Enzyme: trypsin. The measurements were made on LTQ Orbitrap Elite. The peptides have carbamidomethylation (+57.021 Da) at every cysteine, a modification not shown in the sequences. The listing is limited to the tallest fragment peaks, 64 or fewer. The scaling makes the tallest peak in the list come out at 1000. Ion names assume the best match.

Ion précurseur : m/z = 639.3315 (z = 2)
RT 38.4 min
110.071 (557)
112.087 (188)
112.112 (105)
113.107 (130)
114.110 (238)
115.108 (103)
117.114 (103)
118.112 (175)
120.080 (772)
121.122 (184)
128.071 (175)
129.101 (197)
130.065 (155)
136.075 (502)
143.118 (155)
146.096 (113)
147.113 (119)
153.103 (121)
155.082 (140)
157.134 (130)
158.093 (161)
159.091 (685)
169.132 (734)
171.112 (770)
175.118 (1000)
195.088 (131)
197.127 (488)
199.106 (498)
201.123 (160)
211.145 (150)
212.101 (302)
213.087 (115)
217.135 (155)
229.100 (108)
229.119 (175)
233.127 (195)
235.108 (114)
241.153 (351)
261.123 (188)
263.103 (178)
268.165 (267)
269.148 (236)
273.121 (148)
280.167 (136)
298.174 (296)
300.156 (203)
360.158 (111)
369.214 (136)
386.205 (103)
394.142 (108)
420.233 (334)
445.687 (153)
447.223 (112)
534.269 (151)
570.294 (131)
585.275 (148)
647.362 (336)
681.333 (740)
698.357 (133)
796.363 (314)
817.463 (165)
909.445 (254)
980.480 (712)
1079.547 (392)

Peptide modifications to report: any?
No modifications to list.

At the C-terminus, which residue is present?
Arginine [R].

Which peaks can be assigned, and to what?
112.09 imm(R-NH3), 120.08 imm(F), 158.09 y1-NH3, 171.11 a2, 175.12 y1, 199.11 b2, 268.17 internal PVA, 273.12 y2-NH3, 280.17 b3-H2O, 298.17 b3, 360.16 internal MLD, 369.21 b4, 386.21 y3-NH3, 394.14 internal DFM, 447.22 internal ALDF, 534.27 y4, 681.33 y5, 796.36 y6, 909.45 y7, 980.48 y8, 1079.55 y9

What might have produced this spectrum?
{"TPVALDFMLDR": 0.99}